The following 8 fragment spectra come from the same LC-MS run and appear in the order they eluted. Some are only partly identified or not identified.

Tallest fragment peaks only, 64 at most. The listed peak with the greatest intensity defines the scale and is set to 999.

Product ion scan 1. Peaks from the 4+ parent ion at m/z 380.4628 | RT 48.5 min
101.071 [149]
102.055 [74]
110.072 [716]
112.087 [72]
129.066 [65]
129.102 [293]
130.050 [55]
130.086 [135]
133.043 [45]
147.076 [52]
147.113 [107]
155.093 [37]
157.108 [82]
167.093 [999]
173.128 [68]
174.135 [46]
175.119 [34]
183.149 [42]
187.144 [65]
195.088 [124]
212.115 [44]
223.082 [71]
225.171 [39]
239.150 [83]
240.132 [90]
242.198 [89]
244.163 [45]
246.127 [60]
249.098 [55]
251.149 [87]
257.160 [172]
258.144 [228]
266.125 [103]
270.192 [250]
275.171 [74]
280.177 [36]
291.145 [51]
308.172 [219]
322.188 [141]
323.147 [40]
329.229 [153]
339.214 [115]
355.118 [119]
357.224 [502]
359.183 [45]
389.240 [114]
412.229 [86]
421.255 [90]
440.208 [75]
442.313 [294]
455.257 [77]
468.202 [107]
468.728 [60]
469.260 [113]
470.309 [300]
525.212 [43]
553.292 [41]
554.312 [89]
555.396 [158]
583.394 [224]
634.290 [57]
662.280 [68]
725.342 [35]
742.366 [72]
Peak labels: 147.11 y1 +K, 275.17 y2 +Q, 412.23 y3 +H, 742.37 y6 +C(+57.02)LG, 468.73 y7++ +H(+57.02), 270.19 b2 +RL, 357.22 b3 +S, 470.31 b4 +I, 583.39 b5 +I, 389.24 b6++ +H(+57.02), 554.31 b9++ +C(+57.02)LG, 129.10 y1-H2O, 130.09 y1-NH3, 257.16 y2-H2O, 258.14 y2-NH3, 725.34 y6-NH3, 339.21 b3-H2O, 242.20 a2, 329.23 a3, 442.31 a4, 555.40 a5, 167.09 int. GH-CO, 195.09 int. GH, 266.13 int. HQ, 280.18 int. IH(+57.02)-CO, 308.17 int. IH(+57.02), 323.15 int. GHQ, 355.12 int. H(+57.02)C(+57.02), 421.26 int. IIH(+57.02), 468.20 int. IH(+57.02)C(+57.02), 101.07 imm. Q, 110.07 imm. H, 112.09 imm. R-NH3, 133.04 imm. C(cam)
Proposed sequence: RLSIIH(+57.02)C(+57.02)LGHQK, 90%
Calculated monoisotopic mass: 1517.8249 Da | Bonds covered: 8 of 11 | Precursor neutral mass: 1517.822 Da

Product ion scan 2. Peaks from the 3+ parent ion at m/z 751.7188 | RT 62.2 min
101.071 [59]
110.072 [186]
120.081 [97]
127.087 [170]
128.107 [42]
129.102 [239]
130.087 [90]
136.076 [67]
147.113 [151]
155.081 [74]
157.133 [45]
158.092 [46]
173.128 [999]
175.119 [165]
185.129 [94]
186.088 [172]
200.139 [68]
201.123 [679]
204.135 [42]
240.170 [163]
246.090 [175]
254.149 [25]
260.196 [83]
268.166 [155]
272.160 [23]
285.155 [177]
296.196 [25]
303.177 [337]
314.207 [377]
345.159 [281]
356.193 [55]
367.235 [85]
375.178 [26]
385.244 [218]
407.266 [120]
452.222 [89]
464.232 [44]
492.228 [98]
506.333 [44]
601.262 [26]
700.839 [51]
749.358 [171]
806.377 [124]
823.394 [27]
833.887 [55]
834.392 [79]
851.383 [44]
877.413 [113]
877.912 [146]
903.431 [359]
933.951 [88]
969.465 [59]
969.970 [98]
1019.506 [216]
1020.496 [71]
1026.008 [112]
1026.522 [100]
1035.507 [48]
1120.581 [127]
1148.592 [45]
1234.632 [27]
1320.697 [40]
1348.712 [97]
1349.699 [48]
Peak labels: 175.12 y1 +R, 303.18 y2 +Q, 749.36 y6, 375.18 y6++, 806.38 y7 +G, 903.43 y8 +P, 452.22 y8++, 700.84 y12++, 833.89 y14++ +HE, 877.41 y15++ +S, 933.95 y16++ +L, 969.47 y17++ +A, 1026.01 y18++ +L, 201.12 b2 +SI, 314.21 b3 +L, 385.24 b4 +A, 1348.71 b12, 158.09 y1-NH3, 296.20 b3-H2O, 367.24 b4-H2O, 173.13 a2, 127.09 int. PG-CO, 155.08 int. PG, 157.13 int. LA-CO, 185.13 int. LA, 254.15 int. ALS-H2O, 272.16 int. ALS, 601.26 int. PGPGYE, 101.07 imm. Q, 110.07 imm. H, 120.08 imm. F, 136.08 imm. Y, 834.39 y14++ iso1, 877.91 y15++ iso1, 969.97 y17++ iso1
Proposed sequence: SILALSHEGRFHPGPGYEQR via the M+2 peak, 99%
Calculated monoisotopic mass: 2250.1294 Da | Bonds covered: 11 of 19 | Precursor neutral mass: 2252.135 Da (M+2 peak)

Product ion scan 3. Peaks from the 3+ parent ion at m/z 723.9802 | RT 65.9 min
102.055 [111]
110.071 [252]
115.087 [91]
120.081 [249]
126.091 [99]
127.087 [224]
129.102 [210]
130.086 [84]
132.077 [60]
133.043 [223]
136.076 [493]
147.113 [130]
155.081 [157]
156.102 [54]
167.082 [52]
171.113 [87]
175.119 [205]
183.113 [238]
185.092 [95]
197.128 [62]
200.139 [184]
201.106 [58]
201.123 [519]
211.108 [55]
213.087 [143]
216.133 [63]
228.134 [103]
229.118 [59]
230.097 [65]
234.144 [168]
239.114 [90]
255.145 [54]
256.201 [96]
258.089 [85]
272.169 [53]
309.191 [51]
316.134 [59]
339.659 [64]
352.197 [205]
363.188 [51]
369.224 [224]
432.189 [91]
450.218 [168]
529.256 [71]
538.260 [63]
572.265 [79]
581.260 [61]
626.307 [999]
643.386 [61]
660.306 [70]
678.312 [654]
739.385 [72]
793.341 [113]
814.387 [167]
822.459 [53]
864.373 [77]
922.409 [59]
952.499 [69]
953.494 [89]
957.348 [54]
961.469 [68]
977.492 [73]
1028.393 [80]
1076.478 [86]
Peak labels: 147.11 y1 +K, 234.14 y2 +S, 363.19 y3 +E, 450.22 y4 +S, 581.26 y5 +M, 678.31 y6 +P, 339.66 y6++, 793.34 y7 +D, 864.37 y8 +A, 155.08 b2 +GP, 572.27 b5 +C(+57.02)TR, 814.39 b7 +IE, 1076.48 b9 +FD, 129.10 y1-H2O, 130.09 y1-NH3, 216.13 y2-H2O, 660.31 y6-H2O, 127.09 a2, 316.13 int. PMS, 102.06 imm. E, 120.08 imm. F, 133.04 imm. C(cam)
Proposed sequence: GPC(+57.02)TRIEFDNDADPMSESK via the M+1 peak, 98%
Calculated monoisotopic mass: 2167.9150 Da | Bonds covered: 12 of 18 | Precursor neutral mass: 2168.919 Da (M+1 peak)

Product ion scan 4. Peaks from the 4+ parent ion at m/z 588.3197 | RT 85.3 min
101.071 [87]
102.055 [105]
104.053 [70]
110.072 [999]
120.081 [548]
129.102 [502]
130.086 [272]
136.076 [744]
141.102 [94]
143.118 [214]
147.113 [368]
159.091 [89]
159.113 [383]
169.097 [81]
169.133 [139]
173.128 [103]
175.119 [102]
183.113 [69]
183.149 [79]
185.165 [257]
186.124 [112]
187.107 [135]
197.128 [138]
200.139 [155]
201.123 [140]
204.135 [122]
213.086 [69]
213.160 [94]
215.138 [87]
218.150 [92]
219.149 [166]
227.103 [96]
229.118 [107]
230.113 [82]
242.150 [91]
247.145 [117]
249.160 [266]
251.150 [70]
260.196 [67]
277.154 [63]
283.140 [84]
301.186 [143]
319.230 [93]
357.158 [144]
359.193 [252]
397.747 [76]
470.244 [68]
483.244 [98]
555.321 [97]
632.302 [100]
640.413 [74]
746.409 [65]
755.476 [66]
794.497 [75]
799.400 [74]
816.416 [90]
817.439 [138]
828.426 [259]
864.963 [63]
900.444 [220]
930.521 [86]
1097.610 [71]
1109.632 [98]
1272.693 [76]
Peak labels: 147.11 y1 +K, 359.19 y3 +PD, 632.30 y5 +C(+57.02)L, 828.43 y7 +PV, 483.24 y8++ +H, 794.50 b6, 397.75 b6++, 1109.63 b9 +LSD, 555.32 b9++, 1272.69 b10 +Y, 129.10 y1-H2O, 130.09 y1-NH3, 141.10 b2-H2O++, 219.15 b3-H2O++, 143.12 a1, 357.16 int. PVC(+57.02), 470.24 int. PVC(+57.02)L, 102.06 imm. E, 110.07 imm. H, 136.08 imm. Y
Proposed sequence: (+57.02)-LKRPIELSDYIHPVC(+57.02)LPDK, 15%; or LK(+57.02)RPIELSDYIHPVC(+57.02)LPDK, 10%; or LKRPIE(+57.02)LSDYIHPVC(+57.02)LPDK, 5%
Too few site-determining ions to place the modification firmly.
Precursor neutral mass: 2349.250 Da

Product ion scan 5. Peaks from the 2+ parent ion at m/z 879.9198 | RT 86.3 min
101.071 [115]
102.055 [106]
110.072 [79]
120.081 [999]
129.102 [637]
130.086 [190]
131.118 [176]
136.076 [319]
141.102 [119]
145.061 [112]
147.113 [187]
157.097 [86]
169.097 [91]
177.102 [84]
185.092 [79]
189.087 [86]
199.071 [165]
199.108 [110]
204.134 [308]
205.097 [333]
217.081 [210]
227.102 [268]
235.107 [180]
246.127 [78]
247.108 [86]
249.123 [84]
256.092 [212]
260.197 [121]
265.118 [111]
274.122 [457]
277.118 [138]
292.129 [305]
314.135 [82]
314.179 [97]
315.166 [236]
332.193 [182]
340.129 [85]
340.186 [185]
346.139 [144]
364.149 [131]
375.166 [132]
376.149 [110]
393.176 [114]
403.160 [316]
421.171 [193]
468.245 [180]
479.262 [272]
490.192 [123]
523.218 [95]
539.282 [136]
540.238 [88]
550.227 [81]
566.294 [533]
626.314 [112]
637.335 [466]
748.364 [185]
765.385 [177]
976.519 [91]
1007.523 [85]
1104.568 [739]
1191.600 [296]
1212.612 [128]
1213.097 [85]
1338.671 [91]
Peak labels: -
Proposed sequence: no peptide assigned
Precursor neutral mass: 1757.825 Da

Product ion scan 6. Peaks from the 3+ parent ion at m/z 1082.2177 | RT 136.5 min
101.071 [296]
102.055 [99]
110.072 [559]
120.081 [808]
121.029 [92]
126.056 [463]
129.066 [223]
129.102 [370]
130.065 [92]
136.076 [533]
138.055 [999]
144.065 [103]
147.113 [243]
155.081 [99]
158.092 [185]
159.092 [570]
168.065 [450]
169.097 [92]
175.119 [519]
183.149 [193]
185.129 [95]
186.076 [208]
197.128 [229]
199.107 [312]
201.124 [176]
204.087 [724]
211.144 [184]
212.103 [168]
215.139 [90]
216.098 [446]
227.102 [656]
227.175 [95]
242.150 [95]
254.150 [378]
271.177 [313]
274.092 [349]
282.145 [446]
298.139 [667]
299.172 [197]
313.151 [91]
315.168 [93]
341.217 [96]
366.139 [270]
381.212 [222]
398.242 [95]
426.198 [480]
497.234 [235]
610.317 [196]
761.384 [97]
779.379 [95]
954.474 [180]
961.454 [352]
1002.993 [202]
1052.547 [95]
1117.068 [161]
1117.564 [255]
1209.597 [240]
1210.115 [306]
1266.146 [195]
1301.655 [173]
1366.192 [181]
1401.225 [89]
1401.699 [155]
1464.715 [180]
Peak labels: 175.12 y1 +R, 761.38 y6, 961.45 y8 +AE, 1002.99 y18++, 1052.55 y19++ +V, 1209.60 y21++ +WQ, 1266.15 y22++ +L, 1301.66 y23++ +A, 1401.23 y25++ +AQ, 216.10 b2 +TN, 313.15 b3 +P, 158.09 y1-NH3, 779.38 y13-H2O++, 1464.72 b14-NH3, 298.14 int. PEA, 426.20 int. PEAQ, 497.23 int. PEAQA, 610.32 int. PEAQAL, 101.07 imm. Q, 102.06 imm. E, 159.09 imm. W
Proposed sequence: TNPEAQALWQVVGSSVIMRVDAEC(+57.02)MPVVR via the M+2 peak, 50%; or TNPEAQ(+0.98)ALWQVVGSSVIMRVDAEC(+57.02)MPVVR via the M+1 peak, 35%
A deamidated peptide is hard to tell from a heavier isotope of the unmodified one.
Precursor neutral mass: 3243.631 Da (M+2 peak)

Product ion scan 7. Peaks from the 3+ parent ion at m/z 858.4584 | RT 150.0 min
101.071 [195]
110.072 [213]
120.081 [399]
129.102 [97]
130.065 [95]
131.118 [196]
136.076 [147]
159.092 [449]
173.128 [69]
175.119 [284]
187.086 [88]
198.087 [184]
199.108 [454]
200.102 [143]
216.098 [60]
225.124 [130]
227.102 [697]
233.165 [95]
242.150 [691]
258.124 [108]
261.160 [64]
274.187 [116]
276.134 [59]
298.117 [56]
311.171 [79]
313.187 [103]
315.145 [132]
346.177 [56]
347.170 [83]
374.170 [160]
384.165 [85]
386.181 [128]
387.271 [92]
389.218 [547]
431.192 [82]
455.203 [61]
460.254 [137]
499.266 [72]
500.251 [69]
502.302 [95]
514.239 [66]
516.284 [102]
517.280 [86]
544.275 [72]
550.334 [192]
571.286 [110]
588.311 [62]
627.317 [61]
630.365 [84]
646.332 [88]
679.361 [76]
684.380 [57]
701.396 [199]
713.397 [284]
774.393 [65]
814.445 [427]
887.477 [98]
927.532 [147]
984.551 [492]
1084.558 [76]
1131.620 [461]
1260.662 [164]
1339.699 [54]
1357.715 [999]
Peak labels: 175.12 y1 +R, 274.19 y2 +V, 387.27 y3 +L, 550.33 y4 +Y, 713.40 y5 +Y, 814.45 y6 +T, 927.53 y7 +L, 984.55 y8 +G, 1131.62 y9 +F, 1260.66 y10 +E, 1357.72 y11 +P, 679.36 y11++, 242.15 b2 +LQ, 389.22 b3 +F, 502.30 b4 +I, 630.37 b5 +Q, 701.40 b6 +A, 887.48 b7 +W, 1339.70 y11-H2O, 225.12 b2-NH3, 1084.56 b9-H2O, 198.09 int. QS-H2O, 199.11 int. PE-CO, 200.10 int. QA, 216.10 int. QS, 227.10 int. PE, 233.17 int. FI-CO, 258.12 int. AW, 261.16 int. FI, 276.13 int. QF, 313.19 int. IQA, 315.15 int. WQ, 374.17 int. PEF, 386.18 int. QAW, 431.19 int. PEFG, 460.25 int. FIQA, 499.27 int. IQAW, 514.24 int. QAWQ, 517.28 int. QFIQ, 544.28 int. PEFGL, 101.07 imm. Q, 120.08 imm. F, 136.08 imm. Y, 159.09 imm. W
Proposed sequence: LQFIQAWQSLPEFGLTYYLVR via the M+1 peak, 99%
Calculated monoisotopic mass: 2571.3526 Da | Bonds covered: 17 of 20 | Precursor neutral mass: 2572.353 Da (M+1 peak)

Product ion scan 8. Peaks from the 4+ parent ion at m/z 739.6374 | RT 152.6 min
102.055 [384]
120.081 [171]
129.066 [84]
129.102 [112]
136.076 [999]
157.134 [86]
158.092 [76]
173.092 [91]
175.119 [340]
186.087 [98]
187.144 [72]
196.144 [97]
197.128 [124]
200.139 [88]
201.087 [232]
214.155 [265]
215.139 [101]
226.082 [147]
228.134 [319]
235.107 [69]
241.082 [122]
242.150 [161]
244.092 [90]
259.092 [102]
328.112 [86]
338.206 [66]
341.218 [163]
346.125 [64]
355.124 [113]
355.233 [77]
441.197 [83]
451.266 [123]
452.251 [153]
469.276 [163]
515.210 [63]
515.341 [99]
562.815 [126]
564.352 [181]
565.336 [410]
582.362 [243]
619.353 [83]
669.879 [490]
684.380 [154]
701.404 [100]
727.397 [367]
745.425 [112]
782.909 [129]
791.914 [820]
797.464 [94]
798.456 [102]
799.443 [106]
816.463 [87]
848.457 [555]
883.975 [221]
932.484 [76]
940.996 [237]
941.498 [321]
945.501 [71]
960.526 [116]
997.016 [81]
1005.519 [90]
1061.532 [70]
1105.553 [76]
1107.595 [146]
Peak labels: 175.12 y1 +R, 515.34 y4 +ALR, 701.40 y6 +GE, 562.82 y9++ +FYL, 619.35 y10++ +I, 669.88 y11++ +T, 727.40 y12++ +D, 791.91 y13++ +E, 848.46 y14++ +I, 883.98 y15++ +A, 941.00 y16++ +N, 1005.52 y17++ +E, 1105.55 y19++ +AE, 242.15 b2 +QI, 355.23 b3 +L, 469.28 b4 +N, 582.36 b5 +L, 745.43 b6 +Y, 816.46 b7 +A, 945.50 b8 +E, 158.09 y1-NH3, 684.38 y6-NH3, 797.46 y7-NH3, 960.53 y8-NH3, 1107.60 y9-NH3, 782.91 y13-H2O++, 932.48 y16-NH3++, 1061.53 y18-NH3++, 338.21 b3-NH3, 451.27 b4-H2O, 452.25 b4-NH3, 564.35 b5-H2O, 565.34 b5-NH3, 798.46 b7-H2O, 214.16 a2, 173.09 int. AE-CO, 186.09 int. NA, 187.14 int. TI-CO, 197.13 int. TI-H2O, 200.14 int. LN-CO, 201.09 int. AE, 215.14 int. TI, 226.08 int. EN-H2O, 228.13 int. LN, 235.11 int. YA, 241.08 int. EE-H2O, 244.09 int. EN, 259.09 int. EE, 328.11 int. EDT-H2O, 341.22 int. ILN, 346.13 int. EDT, 102.06 imm. E, 120.08 imm. F, 136.08 imm. Y, 941.50 y16++ iso1
Proposed sequence: QILNLYAEENAIEDTIFYLGEALRR via the M+1 peak, 99%
Calculated monoisotopic mass: 2953.5185 Da | Bonds covered: 18 of 24 | Precursor neutral mass: 2954.520 Da (M+1 peak)

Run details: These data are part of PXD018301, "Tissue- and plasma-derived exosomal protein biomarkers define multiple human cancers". The study's record names Homo sapiens and Mus musculus. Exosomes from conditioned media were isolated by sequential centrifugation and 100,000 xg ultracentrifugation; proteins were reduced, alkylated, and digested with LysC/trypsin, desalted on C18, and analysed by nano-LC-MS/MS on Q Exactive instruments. Recorded for this sample: strain: Pan02 (pancreatic cancer cell line); material: exosomes from cell culture supernatant; extract: sequential ultracentrifugation, tryptic digest. Proteins were digested with trypsin. The peptide ions were fragmented by HCD.